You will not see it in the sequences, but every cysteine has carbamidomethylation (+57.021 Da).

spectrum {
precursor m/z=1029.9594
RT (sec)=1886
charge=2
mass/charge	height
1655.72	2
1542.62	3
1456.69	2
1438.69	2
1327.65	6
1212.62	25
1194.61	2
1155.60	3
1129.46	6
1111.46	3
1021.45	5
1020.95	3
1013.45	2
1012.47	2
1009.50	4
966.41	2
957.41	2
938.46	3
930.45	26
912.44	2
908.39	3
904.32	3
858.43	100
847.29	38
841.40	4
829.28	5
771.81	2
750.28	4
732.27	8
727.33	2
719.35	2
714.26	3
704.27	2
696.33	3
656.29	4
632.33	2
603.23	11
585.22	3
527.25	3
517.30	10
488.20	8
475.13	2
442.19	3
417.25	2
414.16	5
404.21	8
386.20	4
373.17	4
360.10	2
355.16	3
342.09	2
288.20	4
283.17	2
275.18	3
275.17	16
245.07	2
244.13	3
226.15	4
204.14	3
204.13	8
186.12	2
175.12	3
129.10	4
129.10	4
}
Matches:
1. KDEDDEN[Deamidated]GPKPNSDLEAGK, probability 99%
Formula: C83H131N23O38 | Monoisotopic mass: 2057.9025 Da | Intensity explained: 54% | Organism: Homo sapiens | Neutral mass: 2057.904 Da
Fragment matches: 342.09 (internal DED-H2O) | 355.16 (b3-H2O) | 360.10 (internal DED) | 373.17 (b3) | 386.20 (y4-H2O) | 404.21 (y4) | 414.16 (internal PNSD) | 475.13 (internal DEDD) | 488.20 (b4) | 517.30 (y5) | 527.25 (internal PNSDL) | 585.22 (b5-H2O) | 603.23 (b5) | 632.33 (y6) | 656.29 (internal PNSDLE) | 704.27 (a6) | 714.26 (b6-H2O) | 719.35 (y7) | 732.27 (b6) | 771.81 (b14^2) | 829.28 (b7-H2O) | 847.29 (b7) | 904.32 (b8) | 908.39 (y17^2) | 912.44 (y9-H2O) | 930.45 (y9) | 957.41 (y18-NH3^2) | 1020.95 (parent-H2O^2) | 1021.45 (parent-NH3^2) | 1111.46 (b10-H2O) | 1129.46 (b10) | 1155.60 (y11) | 1194.61 (y12-H2O) | 1212.62 (y12) | 1327.65 (y13) | 1438.69 (y14-H2O) | 1456.69 (y14) | 1542.62 (b14)

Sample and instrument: The sample under study is from Homo sapiens. Sample conditions: clinical group: histologically normal; time: fetal; material: brain; extract: basic reversed-phase peptide fractionation; method: basic reversed-phase fractionation, LTQ Orbitrap Elite; fraction: 20. Digest: trypsin. Peptides were fragmented with HCD.